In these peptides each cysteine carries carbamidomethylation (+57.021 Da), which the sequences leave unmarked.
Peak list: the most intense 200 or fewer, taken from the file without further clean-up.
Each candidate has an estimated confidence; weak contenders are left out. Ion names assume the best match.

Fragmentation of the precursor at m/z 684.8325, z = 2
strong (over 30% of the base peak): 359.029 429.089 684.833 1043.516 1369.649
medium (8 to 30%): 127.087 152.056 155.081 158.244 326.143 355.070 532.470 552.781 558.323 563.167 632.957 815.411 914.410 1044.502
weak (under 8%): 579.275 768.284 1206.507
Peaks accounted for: 558.323: y5 | 815.411: y7 +EQ | 1043.516: y9 +PM | 579.275: y10²⁺ +N | 155.081: b2 +GP | 326.143: b4 +GN | 127.087: a2 | 684.833: prec²⁺
Candidates:
* GPGNPMEQPKDAK	90%
Elemental formula: C57H93N17O20S
Mass error: +0.1 ppm
Explained intensity: 39%
Bonds covered: 5 of 12
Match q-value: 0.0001
Protein match: Quinoprotein glucose dehydrogenase (gcd, P15877)
Residues: 621-633
Species: Escherichia coli

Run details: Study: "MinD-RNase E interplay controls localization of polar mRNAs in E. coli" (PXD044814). The sample material stems from Escherichia coli. Recorded for this sample: strain: chi1488 (minicell-producing); material: minicells (cell poles); extract: anti-GFP pull-down of MS2-GFP-bound RNA, on-bead tryptic digest. The peptides result from digestion with trypsin. Instrument for these spectra: Q Exactive Plus. These are deconvoluted peaks, so an ion of higher charge, the precursor included, can appear at its 1+ m/z.